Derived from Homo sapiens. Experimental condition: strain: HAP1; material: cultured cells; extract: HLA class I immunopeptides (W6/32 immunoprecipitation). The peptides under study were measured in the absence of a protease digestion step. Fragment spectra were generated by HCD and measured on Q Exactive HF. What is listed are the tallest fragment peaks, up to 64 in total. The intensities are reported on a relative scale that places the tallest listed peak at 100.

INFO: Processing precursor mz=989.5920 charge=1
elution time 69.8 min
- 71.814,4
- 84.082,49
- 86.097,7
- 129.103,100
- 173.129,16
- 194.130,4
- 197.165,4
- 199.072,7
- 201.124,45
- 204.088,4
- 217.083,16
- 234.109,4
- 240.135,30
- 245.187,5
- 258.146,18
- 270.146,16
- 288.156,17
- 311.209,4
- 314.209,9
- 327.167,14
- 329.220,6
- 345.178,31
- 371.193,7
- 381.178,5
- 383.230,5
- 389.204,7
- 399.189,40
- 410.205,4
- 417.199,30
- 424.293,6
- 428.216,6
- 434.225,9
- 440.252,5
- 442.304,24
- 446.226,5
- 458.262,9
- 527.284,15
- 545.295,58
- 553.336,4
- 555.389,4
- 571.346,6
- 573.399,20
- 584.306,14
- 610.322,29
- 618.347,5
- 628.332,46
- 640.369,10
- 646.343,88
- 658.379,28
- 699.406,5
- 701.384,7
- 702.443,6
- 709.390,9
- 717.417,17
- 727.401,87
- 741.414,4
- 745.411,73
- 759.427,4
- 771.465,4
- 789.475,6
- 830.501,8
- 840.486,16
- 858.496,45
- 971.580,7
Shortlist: {"SLSEKTVLL": "high, 99%"}
PTMs: none | Calculated monoisotopic mass: 988.5805 Da | Matched intensity: 75% | Bonds covered: 7 of 8 | Protein match: CD59 glycoprotein (CD59, P13987) | Protein positions: 106-114 | Taxon: Homo sapiens | Observed mass: 988.585 Da | Order taken from the database: S1-L2
Identified fragments:
* 646.343 = b6
* 727.401 = b7-H2O
* 745.411 = b7
* 545.295 = b5
* 84.082 = imm(K-NH3)
* 628.332 = b6-H2O
* 858.496 = b8
* 201.124 = b2
* 399.189 = b4-H2O
* 345.178 = internal SEK
* 417.199 = b4
* 240.135 = internal EK-H2O
* 442.304 = internal KTVL
* 573.399 = y5
* 258.146 = internal EK
* 288.156 = b3
* 717.417 = a7
* 173.129 = a2
* 840.486 = b8-H2O
* 217.083 = internal SE
* 527.284 = b5-H2O
* 327.167 = internal SEK-H2O
* 314.209 = internal TVL
* 458.262 = internal LSEK
* 830.501 = a8
* 199.072 = internal SE-H2O
* 86.097 = imm(L/I)
* 971.580 = parent-H2O
* 389.204 = a4
* 789.475 = y7
* 702.443 = y6
* 329.220 = internal KTV
* 446.226 = internal SEKT
* 618.347 = a6
* 245.187 = y2
* 555.389 = y5-H2O
* 771.465 = y7-H2O
* 311.209 = internal KTV-H2O